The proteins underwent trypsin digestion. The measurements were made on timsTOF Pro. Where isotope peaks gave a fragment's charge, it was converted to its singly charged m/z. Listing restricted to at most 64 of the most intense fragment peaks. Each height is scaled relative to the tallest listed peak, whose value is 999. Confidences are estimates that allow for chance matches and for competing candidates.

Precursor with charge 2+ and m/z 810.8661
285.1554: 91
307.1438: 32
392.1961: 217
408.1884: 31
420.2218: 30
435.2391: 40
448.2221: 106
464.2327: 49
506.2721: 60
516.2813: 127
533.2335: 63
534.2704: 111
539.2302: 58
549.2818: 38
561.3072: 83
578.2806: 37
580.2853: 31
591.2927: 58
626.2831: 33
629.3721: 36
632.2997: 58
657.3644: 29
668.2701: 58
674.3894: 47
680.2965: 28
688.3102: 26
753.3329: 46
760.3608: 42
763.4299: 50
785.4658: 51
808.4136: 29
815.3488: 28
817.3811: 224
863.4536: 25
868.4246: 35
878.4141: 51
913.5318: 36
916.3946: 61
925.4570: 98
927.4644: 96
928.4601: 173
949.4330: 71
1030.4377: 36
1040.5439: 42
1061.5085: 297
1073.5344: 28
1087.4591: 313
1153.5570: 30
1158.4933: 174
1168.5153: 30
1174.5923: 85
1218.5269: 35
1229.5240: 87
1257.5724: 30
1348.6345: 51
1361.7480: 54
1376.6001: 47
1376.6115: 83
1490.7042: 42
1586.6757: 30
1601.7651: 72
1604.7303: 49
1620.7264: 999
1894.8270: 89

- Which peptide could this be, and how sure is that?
  PFFAAGNTFEMTC[+57.0215]K
Estimated confidence: secure

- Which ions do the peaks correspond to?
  {"y2": 307.1438, "y3": 408.1884, "y4": 539.2302, "y5": 668.2701, "y6": 815.3488, "y7": 916.3946, "y8": 1030.4377, "y9": 1087.4591, "y10": 1158.4933, "y11": 1229.5240, "y12": 1376.6001, "b3": 392.1961, "b5": 534.2704, "b6": 591.2927, "y12-NH3^2": 680.2965, "y13-H2O^2": 753.3329, "b7-NH3": 688.3102, "prec": 1620.7264}